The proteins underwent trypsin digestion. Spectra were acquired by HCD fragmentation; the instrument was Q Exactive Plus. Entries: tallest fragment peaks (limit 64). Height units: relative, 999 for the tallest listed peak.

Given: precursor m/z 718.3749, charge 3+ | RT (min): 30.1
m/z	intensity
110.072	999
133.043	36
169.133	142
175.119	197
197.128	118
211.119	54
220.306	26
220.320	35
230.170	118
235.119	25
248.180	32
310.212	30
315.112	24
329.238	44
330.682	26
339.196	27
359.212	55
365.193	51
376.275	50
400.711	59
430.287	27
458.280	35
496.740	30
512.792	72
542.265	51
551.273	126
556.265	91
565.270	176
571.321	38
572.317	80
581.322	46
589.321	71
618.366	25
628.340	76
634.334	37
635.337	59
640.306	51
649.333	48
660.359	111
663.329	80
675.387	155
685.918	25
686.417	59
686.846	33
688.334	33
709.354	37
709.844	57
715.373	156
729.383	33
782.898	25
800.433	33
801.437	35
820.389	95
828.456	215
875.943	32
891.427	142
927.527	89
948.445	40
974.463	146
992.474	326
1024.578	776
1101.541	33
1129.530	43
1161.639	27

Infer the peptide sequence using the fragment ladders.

For the precursor at m/z 718.3749 in charge state 3+, the neutral mass is 2152.103 Da.

Start at 19.018 (water plus a proton) and follow the y series from the C-terminus:
y1 175.119: +156.101 = R
y? 571.321: +396.202 = a stretch that the mass alone does not identify
y? 628.340: +57.019 = G
y? 715.373: +87.033 = S
y? 828.456: +113.083 = L/I
y? 927.527: +99.071 = V
y? 1024.578: +97.051 = P
y? 1161.639: +137.061 = H
Whole peptide (MH+) minus the last y ion: 991.47 = a stretch that the mass alone does not identify

With a proton (1.007) as the starting point, the b ladder from the N-terminus reads:
b1 359.212: +358.205 = E with the terminal +229.16
b2 458.280: +99.068 = V
b3 589.321: +131.041 = M
b4 660.359: +71.038 = A
b5 820.389: +160.030 = C(+57.02)
b6 891.427: +71.038 = A
b7 992.474: +101.047 = T
b8 1129.530: +137.056 = H

Together the steps give (tmt)-EVMAC(cam)ATHPVLSG[396.202]R, with each open stretch written as its mass. Read L as L or I.

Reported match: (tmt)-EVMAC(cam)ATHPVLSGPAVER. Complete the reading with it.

Gap 396.202 -> PAVE (396.201)
Total: 2152.097 Da calculated, 2152.103 Da from the precursor.

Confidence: 99%
Assignments:
  110.072 Imm-H
  133.043 Imm-C(cam)
  169.133 int PV-CO
  175.119 y1
  197.128 int PV
  230.170 intact tag
  235.119 int HP
  310.212 int PVL
  359.212 b1
  430.287 a2
  458.280 b2
  512.792 y10^2+
  556.265 b8-H2O^2+
  565.270 b8^2+
  571.321 y5
  572.317 y11-H2O^2+
  581.322 y11^2+
  589.321 b3
  628.340 y6
  660.359 b4
  663.329 b10^2+
  715.373 y7
  782.898 y15^2+
  820.389 b5
  828.456 y8
  875.943 b15^2+
  891.427 b6
  927.527 y9
  974.463 b7-H2O
  992.474 b7
  1024.578 y10
  1101.541 a8
  1129.530 b8
  1161.639 y11